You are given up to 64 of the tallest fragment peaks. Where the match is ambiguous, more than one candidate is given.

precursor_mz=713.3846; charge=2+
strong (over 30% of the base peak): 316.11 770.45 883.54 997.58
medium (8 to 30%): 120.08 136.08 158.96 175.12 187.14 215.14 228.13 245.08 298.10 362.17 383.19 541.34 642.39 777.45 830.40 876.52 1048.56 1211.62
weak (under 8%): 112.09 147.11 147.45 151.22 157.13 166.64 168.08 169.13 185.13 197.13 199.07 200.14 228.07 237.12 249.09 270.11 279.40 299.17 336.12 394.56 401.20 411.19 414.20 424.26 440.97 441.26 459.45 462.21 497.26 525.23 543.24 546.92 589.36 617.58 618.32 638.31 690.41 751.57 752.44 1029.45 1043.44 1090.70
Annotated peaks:
  175.12 y1
  541.34 y5
  642.39 y6
  770.45 y8
  883.54 y9
  997.58 y10
  245.08 b2
  316.11 b3
  543.24 b5
  752.44 y8-H2O
  298.10 b3-H2O
  411.19 b4-H2O
  525.23 b5-H2O
  638.31 b6-H2O
  157.13 internal AI-CO
  169.13 internal PV-CO
  185.13 internal AI
  197.13 internal PV
  200.14 internal IN-CO
  228.13 internal IN
  299.17 internal AIN
  414.20 internal DAIN
  112.09 imm. R-NH3
Rank 1: EDAINLGATGPVLR, 0.90
Molecular formula: C61H104N18O21
Theoretical neutral mass: 1424.7623 Da
Precursor mass error: -5.4 ppm
Intensity explained: 56%
Backbone bonds with an ion: 8 of 13
Taxon: Candidatus Nitrosocaldus
Measured neutral mass: 1424.755 Da
Order taken from the database: E1-D2, G7-A8, G10-L13

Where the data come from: The sample comes from Candidatus Nitrosocaldus cavascurensis. Conditions of this sample: material: cell membrane fraction; medium: freshwater medium with 1 mM ammonium chloride and 1 mM pyruvate; setting: bioreactor batch culture at 68 °C, pH 7.0; extract: n-dodecyl-beta-D-maltoside solubilized membrane proteins, blue-native PAGE gel bands. The proteins were cleaved with trypsin. Recorded on Q Exactive HF. Processing: isotope clusters collapsed and converted to charge 1; other peaks left as measured.